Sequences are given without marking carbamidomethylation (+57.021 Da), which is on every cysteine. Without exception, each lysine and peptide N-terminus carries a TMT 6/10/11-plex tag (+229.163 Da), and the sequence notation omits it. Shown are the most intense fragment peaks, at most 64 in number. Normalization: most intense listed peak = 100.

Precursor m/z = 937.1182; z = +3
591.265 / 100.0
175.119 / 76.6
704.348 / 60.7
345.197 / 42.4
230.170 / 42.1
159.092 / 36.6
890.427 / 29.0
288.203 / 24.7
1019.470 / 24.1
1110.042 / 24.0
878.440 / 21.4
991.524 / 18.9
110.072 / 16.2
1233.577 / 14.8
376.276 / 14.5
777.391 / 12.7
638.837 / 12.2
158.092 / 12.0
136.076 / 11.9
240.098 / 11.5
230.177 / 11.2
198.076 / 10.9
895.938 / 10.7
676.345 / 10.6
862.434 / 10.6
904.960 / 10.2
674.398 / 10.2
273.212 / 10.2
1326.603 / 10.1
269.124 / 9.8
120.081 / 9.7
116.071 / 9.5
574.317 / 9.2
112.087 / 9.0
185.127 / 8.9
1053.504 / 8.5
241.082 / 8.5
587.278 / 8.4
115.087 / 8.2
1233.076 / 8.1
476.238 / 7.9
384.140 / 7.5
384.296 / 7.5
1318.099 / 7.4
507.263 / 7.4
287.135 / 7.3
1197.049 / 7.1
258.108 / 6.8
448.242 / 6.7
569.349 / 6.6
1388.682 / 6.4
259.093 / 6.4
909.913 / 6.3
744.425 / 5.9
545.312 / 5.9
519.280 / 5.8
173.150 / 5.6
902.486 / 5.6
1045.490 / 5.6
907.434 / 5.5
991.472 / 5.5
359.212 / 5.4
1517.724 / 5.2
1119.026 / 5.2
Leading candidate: DMDLWEQQEEERITTMQLER (almost certain)
Elemental formula: C115[13C]4H190N31[15N]O42S2; Theoretical neutral mass: 2808.3261 Da; Bonds covered: 14 of 19; Species: Homo sapiens
Peak labels:
* 175.119 = y1+
* 676.345 = y5+
* 777.391 = y6+
* 878.440 = y7+
* 991.524 = y8+
* 574.317 = y9++
* 638.837 = y10++
* 895.938 = y14++
* 1053.504 = y16++
* 1110.042 = y17++
* 1233.076 = y19++
* 345.197 = b1+
* 476.238 = b2+
* 591.265 = b3+
* 704.348 = b4+
* 890.427 = b5+
* 1019.470 = b6+
* 909.913 = b12++
* 1197.049 = b17++
* 158.092 = y1-NH3+
* 287.135 = y2-NH3+
* 1388.682 = y11-NH3+
* 1517.724 = y12-NH3+
* 448.242 = a2+
* 862.434 = a5+
* 991.472 = a6+
* 240.098 = int. EQ-H2O
* 241.082 = int. EE-H2O
* 258.108 = int. EQ
* 259.093 = int. EE
* 112.087 = imm R-NH3
* 159.092 = imm W
* 230.170 = cleaved tag
* 1233.577 = y19++ isotope

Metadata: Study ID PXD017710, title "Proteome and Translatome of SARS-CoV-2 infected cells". Sample: Homo sapiens. Experimental condition: run type: fraction series; material: cells; fraction: 2. Protease for the digest: trypsin. Instrument = Q Exactive HF; fragmentation = HCD.